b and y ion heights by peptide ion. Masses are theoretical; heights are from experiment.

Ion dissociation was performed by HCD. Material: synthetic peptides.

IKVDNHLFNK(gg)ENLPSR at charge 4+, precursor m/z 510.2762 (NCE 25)
'840.447' '4' [b13^2]
'783.905' '7' [b12^2]
'726.883' '8' [b11^2]
'715.373' '8' [y6]
'707.383' '6' [b6]
'666.357' '4' [y10^2]
'662.362' '3' [b10^2]
'642.338' '24' [y15^3]
'609.815' '9' [y9^2]
'599.639' '30' [y14^3]
'586.331' '26' [y5]
'566.617' '2' [y13^3]
'560.634' '22' [b13^3]
'541.293' '4' [b9^2]
'536.281' '4' [y8^2]
'528.274' '6' [y12^3]
'522.939' '8' [b12^3]
'490.260' '1' [y11^3]
'484.925' '10' [b11^3]
'484.272' '4' [b8^2]
'479.259' '7' [y7^2]
'472.288' '15' [y4]
'456.282' '4' [b4]
'441.910' '1' [b10^3]
'410.737' '7' [b7^2]
'359.204' '100' [y3]
'354.195' '5' [b6^2]
'341.255' '1' [b3]
'262.151' '3' [y2]
'242.186' '7' [b2]
'236.648' '2' [y4^2]
'180.106' '9' [y3^2]
'175.119' '3' [y1]

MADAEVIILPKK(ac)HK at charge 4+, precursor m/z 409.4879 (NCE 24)
'905.593' '7' [y7]
'792.509' '20' [y6]
'730.344' '2' [b7]
'716.930' '2' [y12^2]
'679.425' '86' [y5]
'659.416' '8' [y11^2]
'623.898' '5' [y10^2]
'617.260' '27' [b6]
'582.372' '5' [y4]
'559.376' '26' [y9^2]
'518.192' '47' [b5]
'509.842' '94' [y8^2]
'454.277' '6' [y3]
'453.300' '100' [y7^2]
'396.758' '59' [y6^2]
'389.149' '23' [b4]
'373.253' '3' [y9^3]
'340.216' '77' [y5^2]
'318.112' '27' [b3]
'284.172' '4' [y2]
'203.085' '7' [b2]
'147.113' '5' [y1]

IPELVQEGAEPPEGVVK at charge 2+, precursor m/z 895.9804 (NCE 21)
'1644.848' '9' [b16]
'1580.817' '5' [y15]
'1545.780' '8' [b15]
'1451.774' '6' [y14]
'1389.690' '5' [b13]
'1338.690' '19' [y13]
'1239.622' '38' [y12]
'1111.563' '27' [y11]
'1066.542' '93' [b10]
'982.520' '43' [y10]
'937.499' '14' [b9]
'925.499' '11' [y9]
'866.462' '8' [b8]
'854.462' '18' [y8]
'839.438' '41' [y16^2]
'809.440' '30' [b7]
'725.419' '100' [y7]
'680.398' '14' [b6]
'628.366' '5' [y6]
'552.339' '26' [b5]
'453.271' '14' [b4]
'402.271' '8' [y4]
'340.187' '13' [b3]
'246.181' '11' [y2]
'211.144' '5' [b2]
'147.113' '7' [y1]

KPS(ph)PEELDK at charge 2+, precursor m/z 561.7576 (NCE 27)
'994.413' '26' [y8]
'976.402' '41' [b8]
'897.360' '44' [y7]
'861.375' '24' [b7]
'748.291' '23' [b6]
'730.362' '72' [y6]
'633.309' '4' [y5]
'619.249' '8' [b5]
'504.266' '45' [y4]
'497.710' '25' [y8^2]
'488.705' '2' [b8^2]
'393.153' '2' [b3]
'375.224' '19' [y3]
'262.140' '27' [y2]
'226.155' '100' [b2]
'147.113' '35' [y1]

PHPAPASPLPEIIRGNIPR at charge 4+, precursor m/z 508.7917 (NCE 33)
'868.468' '2' [b9]
'731.430' '4' [y13^2]
'687.914' '26' [y12^2]
'658.331' '12' [b7]
'639.388' '7' [y11^2]
'582.846' '100' [y10^2]
'571.299' '7' [b6]
'556.320' '2' [y5]
'534.320' '7' [y9^2]
'469.798' '7' [y8^2]
'413.256' '1' [y7^2]
'403.209' '9' [b4]
'388.900' '11' [y10^3]
'378.195' '3' [b8^2]
'329.669' '2' [b7^2]
'272.172' '2' [y2]
'250.634' '2' [b5^2]
'235.119' '10' [b2]
'175.119' '2' [y1]

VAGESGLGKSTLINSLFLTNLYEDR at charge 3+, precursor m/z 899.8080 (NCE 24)
'1527.838' '7' [b16]
'1484.738' '13' [y12]
'1370.695' '13' [y11]
'1283.663' '13' [y10]
'1213.679' '20' [b13]
'1170.579' '100' [y9]
'1100.595' '20' [b12]
'1058.586' '13' [b21^2]
'1023.511' '67' [y8]
'945.023' '7' [b19^2]
'910.427' '100' [y7]
'837.957' '20' [b17^2]
'809.379' '53' [y6]
'764.422' '27' [b16^2]
'707.880' '40' [b15^2]
'664.364' '20' [b14^2]
'642.335' '13' [y10^2]
'614.314' '13' [b7]
'585.793' '7' [y9^2]
'582.252' '40' [y4]
'419.188' '20' [y3]
'357.177' '7' [b4]
'290.146' '13' [y2]
'228.134' '7' [b3]
'175.119' '13' [y1]

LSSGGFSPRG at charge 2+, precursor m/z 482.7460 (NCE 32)
'851.401' '64' [y9]
'764.369' '100' [y8]
'677.337' '48' [y7]
'620.315' '28' [y6]
'563.294' '23' [y5]
'416.225' '28' [y4]
'382.688' '1' [y8^2]
'339.172' '1' [y7^2]
'329.193' '12' [y3]
'282.150' '1' [y5^2]
'201.123' '17' [b2]

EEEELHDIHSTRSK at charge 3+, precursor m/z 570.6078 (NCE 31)
'1080.554' '2' [y9]
'995.432' '4' [b8]
'943.496' '15' [y8]
'882.348' '8' [b7]
'828.469' '15' [y7]
'790.887' '16' [y13^2]
'782.355' '16' [b13^2]
'767.321' '1' [b6]
'726.365' '78' [y12^2]
'715.385' '29' [y6]
'661.844' '38' [y11^2]
'630.262' '1' [b5]
'597.323' '60' [y10^2]
'578.326' '80' [y5]
'566.749' '3' [b9^2]
'540.781' '100' [y9^2]
'517.178' '3' [b4]
'491.294' '12' [y4]
'472.251' '33' [y8^2]
'414.738' '67' [y7^2]
'390.246' '1' [y3]
'388.135' '5' [b3]
'358.196' '44' [y6^2]
'289.666' '2' [y5^2]
'259.092' '39' [b2]
'234.145' '2' [y2]

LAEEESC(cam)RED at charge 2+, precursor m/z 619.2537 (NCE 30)
'1124.416' '55' [y9]
'1053.379' '100' [y8]
'975.420' '2' [b8]
'924.336' '84' [y7]
'795.294' '75' [y6]
'666.251' '87' [y5]
'659.288' '2' [b6]
'579.219' '28' [y4]
'572.256' '3' [b5]
'562.712' '4' [y9^2]
'552.735' '3' [b9^2]
'527.193' '8' [y8^2]
'488.214' '3' [b8^2]
'462.672' '3' [y7^2]
'443.214' '11' [b4]
'419.188' '16' [y3]
'398.151' '2' [y6^2]
'333.629' '4' [y5^2]
'314.171' '26' [b3]
'263.087' '3' [y2]
'185.128' '93' [b2]
'134.045' '5' [y1]

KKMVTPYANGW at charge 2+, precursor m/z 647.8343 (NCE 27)
'1166.566' '8' [y10]
'1090.571' '29' [b10]
'1033.550' '41' [b9]
'919.507' '48' [b8]
'848.470' '31' [b7]
'808.362' '38' [y7]
'707.315' '85' [y6]
'588.354' '100' [b5]
'545.789' '49' [b10^2]
'517.279' '23' [b9^2]
'487.306' '61' [b4]
'460.257' '14' [b8^2]
'447.199' '8' [y4]
'424.739' '5' [b7^2]
'388.238' '10' [b3]
'376.162' '19' [y3]
'262.119' '70' [y2]
'257.197' '21' [b2]
'205.097' '85' [y1]

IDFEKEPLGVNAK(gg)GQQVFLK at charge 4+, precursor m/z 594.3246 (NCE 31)
'1246.690' '7' [y10]
'1132.647' '8' [y9]
'1061.610' '17' [y8]
'1029.525' '10' [b9]
'1000.052' '4' [y17^2]
'972.504' '3' [b8]
'935.531' '10' [y16^2]
'934.979' '2' [b16^2]
'871.483' '6' [y15^2]
'870.949' '5' [b15^2]
'859.420' '14' [b7]
'819.472' '100' [y7]
'806.962' '32' [y14^2]
'758.436' '6' [y13^2]
'754.402' '36' [y19^3]
'716.060' '23' [y18^3]
'701.894' '28' [y12^2]
'673.383' '9' [y11^2]
'657.340' '3' [b12^2]
'634.392' '20' [y5]
'633.324' '4' [b5]
'624.023' '4' [y16^3]
'623.849' '28' [y10^2]
'621.822' '2' [b11^2]
'566.827' '27' [y9^2]
'538.310' '4' [y14^3]
'531.309' '21' [y8^2]
'515.266' '2' [b9^2]
'506.334' '16' [y4]
'505.229' '5' [b4]
'486.755' '1' [b8^2]
'430.213' '12' [b7^2]
'407.265' '35' [y3]
'381.687' '3' [b6^2]
'376.187' '4' [b3]
'260.197' '18' [y2]
'229.118' '57' [b2]
'147.113' '27' [y1]